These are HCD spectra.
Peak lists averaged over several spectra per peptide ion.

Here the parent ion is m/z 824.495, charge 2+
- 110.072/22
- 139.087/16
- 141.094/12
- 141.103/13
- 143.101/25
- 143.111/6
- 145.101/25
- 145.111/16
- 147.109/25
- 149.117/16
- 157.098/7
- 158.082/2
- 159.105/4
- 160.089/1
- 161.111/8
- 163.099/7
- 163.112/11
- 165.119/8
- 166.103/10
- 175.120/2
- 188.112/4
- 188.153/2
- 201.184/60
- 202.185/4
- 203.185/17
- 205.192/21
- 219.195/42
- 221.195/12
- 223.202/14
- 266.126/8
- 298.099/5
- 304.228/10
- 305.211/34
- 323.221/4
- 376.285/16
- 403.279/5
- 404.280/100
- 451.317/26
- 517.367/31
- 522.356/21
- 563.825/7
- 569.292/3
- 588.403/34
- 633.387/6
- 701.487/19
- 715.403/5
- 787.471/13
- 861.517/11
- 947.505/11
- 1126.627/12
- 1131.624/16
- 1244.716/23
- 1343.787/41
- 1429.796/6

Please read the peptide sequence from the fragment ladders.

The 2+ precursor ion, m/z 824.495, has neutral mass 1646.975 Da.

The y ladder begins at 19.018 (water plus a proton) and is read from the C-terminus:
y1 451.317: +432.299 = K(+304.21)
y2 522.356: +71.039 = A
y4 787.471: +265.115 = tentatively H + Q, order unknown
y(n) 947.505: +160.034 = tentatively C + G, order unknown
y(n) 1131.624: +184.119 = tentatively A + L/I, order unknown
y(n) 1244.716: +113.092 = L/I
Step from the final y ion to the whole peptide (MH+): 403.27 = V with the terminal +304.21

The b ladder begins at 1.007 (a proton) and is read from the N-terminus:
b1 404.280: +403.273 = V with the terminal +304.21
b2 517.367: +113.087 = L/I
b3 588.403: +71.036 = A
b4 701.487: +113.084 = L/I
b(n) 861.517: +160.030 = tentatively C + G, order unknown
b(n) 1126.627: +265.110 = tentatively H + Q, order unknown
Taking water and the last b ion from MH+ leaves 503.35 = tentatively A + K(+304.21), order unknown

Sequence with mass gaps: [+304.2054]-VLAL[160.030][265.110]AK[+304.2054]. Leu and Ile weigh the same, so both are written L.

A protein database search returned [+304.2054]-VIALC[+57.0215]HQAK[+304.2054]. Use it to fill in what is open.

C[+57.0215] accounts for the 160.030 gap (calc. 160.031).
HQ accounts for the 265.110 gap (calc. 265.117).
The peptide's calculated mass is 1646.975 Da.

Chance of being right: 0.99
Annotated peaks: 404.280 -> b1, 305.211 -> cleaved tag, 588.403 -> b3, 517.367 -> b2, 451.317 -> y1, 1244.716 -> y8, 110.072 -> Imm-H, 522.356 -> y2, 701.487 -> b4, 376.285 -> a1, 1131.624 -> y7, 787.471 -> y4, 1126.627 -> b7, 947.505 -> y5, 861.517 -> b5, 266.126 -> internal HQ, 563.825 -> b7++, 633.387 -> y3-NH3, 298.099 -> internal C[+57.0215]H